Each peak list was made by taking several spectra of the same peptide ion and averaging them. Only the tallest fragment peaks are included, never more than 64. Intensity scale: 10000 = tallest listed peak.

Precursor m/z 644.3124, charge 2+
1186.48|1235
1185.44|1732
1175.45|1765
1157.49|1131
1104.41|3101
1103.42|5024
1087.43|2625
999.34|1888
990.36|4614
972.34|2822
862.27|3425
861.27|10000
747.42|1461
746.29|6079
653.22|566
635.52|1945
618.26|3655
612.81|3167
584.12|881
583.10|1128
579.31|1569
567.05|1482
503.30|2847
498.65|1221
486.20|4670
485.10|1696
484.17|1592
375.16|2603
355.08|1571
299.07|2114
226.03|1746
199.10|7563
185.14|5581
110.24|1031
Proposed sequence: LANQDQDQEVK
P(correct): 0.99
Lower-ranked matches: none
Formula: C52H86N16O22 | Calculated monoisotopic mass: 1286.6103 Da | Intensity explained: 60% | Order not shown by the fragments: L1-A2, E9-K11
What each peak is: y7 861.27 | y6 746.29 | b2 185.14 | y9 1103.42 | y4-NH3 or y8-H2O^2 486.20 | y5 618.26 | y7 iso1 862.27 | y9 iso1 1104.41 | y4 503.30 | y8-NH3 972.34 | y3 375.16 | b3 299.07 | precursor-H2O^2 635.52 | y6 iso1 747.42 | y10-NH3 1157.49 | b6-NH3 653.22

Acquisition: Biological source: Zea mays. Fragmentation mode: HCD. The fragment scans are low resolution (about ±0.5 m/z).